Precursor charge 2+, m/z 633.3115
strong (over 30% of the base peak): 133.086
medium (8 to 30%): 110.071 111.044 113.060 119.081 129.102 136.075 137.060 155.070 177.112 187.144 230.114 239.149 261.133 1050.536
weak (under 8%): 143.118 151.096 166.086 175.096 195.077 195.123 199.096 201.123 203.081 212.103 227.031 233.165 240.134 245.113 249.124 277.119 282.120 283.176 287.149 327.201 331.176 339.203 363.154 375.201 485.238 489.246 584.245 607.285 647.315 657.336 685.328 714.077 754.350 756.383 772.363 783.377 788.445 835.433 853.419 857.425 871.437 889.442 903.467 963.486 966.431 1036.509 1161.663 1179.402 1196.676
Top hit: TQFELTGHSVF 90%
PTMs: none
Chemical formula: C58H84N14O18
Monoisotopic mass: 1264.6088 Da
Cleavages seen: 5 of 10
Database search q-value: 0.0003
Protein match: Hypoxia-inducible factor 1-alpha (HIF1A, Q16665)
Location: 123-133
Protein's organism: Homo sapiens
Order taken from the database: T1-Q2, E4-L5, T6-G7, H8-V10
Labelled peaks:
mz,ion
166.086,y1
489.246,y4
647.315,y6
889.442,y8
1036.509,y9
230.114,b2
871.437,y8-H2O
212.103,b2-H2O
110.071,imm(H)

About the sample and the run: In terms of species, the sample is from Homo sapiens. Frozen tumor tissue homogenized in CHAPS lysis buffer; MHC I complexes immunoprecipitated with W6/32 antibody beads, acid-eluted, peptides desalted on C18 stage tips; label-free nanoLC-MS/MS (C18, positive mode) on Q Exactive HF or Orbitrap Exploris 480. The sample: material: lung tumor tissue; clinical group: non-small cell lung carcinoma; extract: MHC class I immunoprecipitation (W6/32), eluted peptides. Digestion enzyme: none used.